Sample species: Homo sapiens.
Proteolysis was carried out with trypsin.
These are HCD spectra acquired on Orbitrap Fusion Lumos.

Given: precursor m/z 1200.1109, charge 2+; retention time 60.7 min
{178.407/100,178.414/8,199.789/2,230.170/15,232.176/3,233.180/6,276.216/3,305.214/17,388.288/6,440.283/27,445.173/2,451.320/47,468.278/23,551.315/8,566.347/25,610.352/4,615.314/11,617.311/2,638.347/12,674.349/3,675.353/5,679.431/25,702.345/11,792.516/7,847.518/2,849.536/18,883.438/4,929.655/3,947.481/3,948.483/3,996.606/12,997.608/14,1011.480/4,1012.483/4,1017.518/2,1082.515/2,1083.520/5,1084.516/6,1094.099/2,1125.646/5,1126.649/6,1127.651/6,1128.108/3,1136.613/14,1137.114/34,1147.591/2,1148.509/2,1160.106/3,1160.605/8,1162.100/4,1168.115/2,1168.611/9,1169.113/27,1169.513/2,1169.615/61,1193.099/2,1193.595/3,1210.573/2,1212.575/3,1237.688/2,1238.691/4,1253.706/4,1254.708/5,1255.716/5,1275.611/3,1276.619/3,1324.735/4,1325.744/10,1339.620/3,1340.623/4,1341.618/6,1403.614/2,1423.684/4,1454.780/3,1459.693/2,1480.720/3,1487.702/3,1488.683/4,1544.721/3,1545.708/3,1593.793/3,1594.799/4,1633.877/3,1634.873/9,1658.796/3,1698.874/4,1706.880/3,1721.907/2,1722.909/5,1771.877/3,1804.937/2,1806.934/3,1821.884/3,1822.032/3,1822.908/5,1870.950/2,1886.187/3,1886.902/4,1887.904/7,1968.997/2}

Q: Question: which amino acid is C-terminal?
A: Lysine, symbol K.

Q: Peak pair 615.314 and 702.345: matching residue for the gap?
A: With a residue mass of 87.032, serine (S) matches the gap of 87.031.

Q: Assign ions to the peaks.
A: y1 +K[TMTpro] 451.320; y2 +D 566.347; y3 +L 679.431; y4 +I 792.516; y5 +G 849.536; y6 +F 996.606; y7 +E 1125.646; y8 +Q 1253.706; y9 +A 1324.735; b1 +[TMTpro]-Y 468.278; b2 +M[Oxidation] 615.314; b3 +S 702.345; b9 1403.614; y12-CH4SO 1633.877; b2-CH4SO 551.315; b3-CH4SO 638.347; b6-CH4SO 1011.480; b7-CH4SO 1082.515; b8-CH4SO 1210.573; b9-CH4SO 1339.620; a1 440.283; a3 674.349; parent-CH4SO^2 1168.115; int(PM[Oxidation]EA) 445.173; whole tag 305.214; y6 M+1 997.608; b6-CH4SO M+1 1012.483; y7 M+1 1126.649; y7 M+2 1127.651; y8 M+1 1254.708; y8 M+2 1255.716; b9-CH4SO M+1 1340.623; b9-CH4SO M+2 1341.618

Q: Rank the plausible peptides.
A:
1) [TMTpro]-YM[Oxidation]SPM[Oxidation]EAQEFGILDK[TMTpro] (prob. 99%)